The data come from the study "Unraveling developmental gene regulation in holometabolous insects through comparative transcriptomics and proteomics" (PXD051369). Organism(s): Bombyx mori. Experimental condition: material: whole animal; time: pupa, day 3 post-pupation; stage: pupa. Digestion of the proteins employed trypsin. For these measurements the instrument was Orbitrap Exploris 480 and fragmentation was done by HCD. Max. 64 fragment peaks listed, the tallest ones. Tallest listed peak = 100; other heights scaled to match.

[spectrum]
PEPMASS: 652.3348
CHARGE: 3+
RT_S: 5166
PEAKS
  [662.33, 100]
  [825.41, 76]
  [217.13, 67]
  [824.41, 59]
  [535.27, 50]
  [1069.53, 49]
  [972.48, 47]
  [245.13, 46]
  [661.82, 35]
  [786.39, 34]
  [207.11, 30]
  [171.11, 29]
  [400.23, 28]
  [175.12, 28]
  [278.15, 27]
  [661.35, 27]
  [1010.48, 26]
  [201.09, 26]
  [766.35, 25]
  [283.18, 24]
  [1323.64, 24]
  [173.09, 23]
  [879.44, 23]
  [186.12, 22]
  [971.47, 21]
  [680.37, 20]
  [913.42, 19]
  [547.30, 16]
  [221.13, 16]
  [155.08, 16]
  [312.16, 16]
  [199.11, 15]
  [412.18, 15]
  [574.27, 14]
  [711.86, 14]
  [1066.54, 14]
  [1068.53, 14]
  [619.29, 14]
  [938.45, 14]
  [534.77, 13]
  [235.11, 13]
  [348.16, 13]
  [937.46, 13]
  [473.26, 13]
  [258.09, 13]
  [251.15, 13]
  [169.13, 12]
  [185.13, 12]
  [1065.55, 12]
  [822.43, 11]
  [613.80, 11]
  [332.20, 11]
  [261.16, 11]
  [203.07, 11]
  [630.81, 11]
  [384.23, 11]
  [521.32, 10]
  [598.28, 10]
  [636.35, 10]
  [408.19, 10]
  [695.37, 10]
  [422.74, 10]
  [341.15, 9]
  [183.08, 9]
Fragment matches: 278.15 y2; 879.44 y7; 1010.48 y8; 574.27 y9^2+; 630.81 y10^2+; 786.39 y13^2+; 199.11 b2; 384.23 b4; 695.37 b7; 473.26 b9^2+; 171.11 a2
Call: TPGKPVDLHMVEIMEMK
Confidence in the match: 90%
Mods: none
Calculated monoisotopic mass: 1953.9726 Da
Precursor mass error: +5.1 ppm
Intensity explained: 15%
Bond coverage: 7 of 16
Organism: Bombyx mori
Residues whose order the peaks leave open: T1-P2, G3-K4, P5-D7, V11-E15, M16-K17
Probable co-eluting peptide: YAPFYNFPGAR (2+), giving 175.12 y1; 235.11 b2; 400.23 y4; 547.30 y5; 661.35 y6; 824.41 y7; 971.47 y8; 1068.53 y9